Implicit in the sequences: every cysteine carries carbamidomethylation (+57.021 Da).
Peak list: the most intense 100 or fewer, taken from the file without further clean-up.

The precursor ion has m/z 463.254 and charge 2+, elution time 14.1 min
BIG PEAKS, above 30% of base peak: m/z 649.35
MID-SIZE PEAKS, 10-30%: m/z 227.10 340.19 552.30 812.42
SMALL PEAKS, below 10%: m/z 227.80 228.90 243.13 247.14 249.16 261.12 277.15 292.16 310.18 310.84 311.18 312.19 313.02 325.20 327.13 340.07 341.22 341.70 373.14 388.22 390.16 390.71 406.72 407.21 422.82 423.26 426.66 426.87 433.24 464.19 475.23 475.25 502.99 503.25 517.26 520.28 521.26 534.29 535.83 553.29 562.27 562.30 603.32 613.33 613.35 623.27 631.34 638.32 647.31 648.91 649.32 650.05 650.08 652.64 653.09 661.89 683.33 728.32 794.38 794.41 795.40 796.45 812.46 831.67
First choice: IYPELYK (99%)
Elemental formula: C46H68N8O12
Intensity explained: 86%
Cleavages seen: 5 of 6
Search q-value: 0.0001
Protein match: Phospholipid-transporting ATPase NEO1 (NEO1, P40527)
Location: 1002-1008
Neutral mass: 924.493 Da
Ions assigned: y2 = 310.18 | y3 = 423.26 | y4 = 552.30 | y5 = 649.35 | y6 = 812.42 | b2 = 277.15 | b4 = 503.25 | y2-H2O = 292.16 | y4-H2O = 534.29 | y5-H2O = 631.34 | y6-H2O = 794.41 | y6-NH3 = 795.40 | a2 = 249.16 | a4 = 475.25 | internal PE = 227.10 | internal EL = 243.13 | internal PEL = 340.19 | internal YPE = 390.16 | y2+i = 311.18

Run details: Organism: Saccharomyces cerevisiae. Vacuoles were isolated from wild-type and vps35 deletion Saccharomyces cerevisiae grown to stationary phase and analysed by label-free proteomics. The aim was to identify retromer cargoes that accumulate in vacuoles when the retromer subunit Vps35 is missing. The sample: strain: BY4741; material: isolated vacuoles; genotype: vps35 deletion; time: stationary phase. Proteins were cut into peptides with trypsin. Source instrument: timsTOF Pro.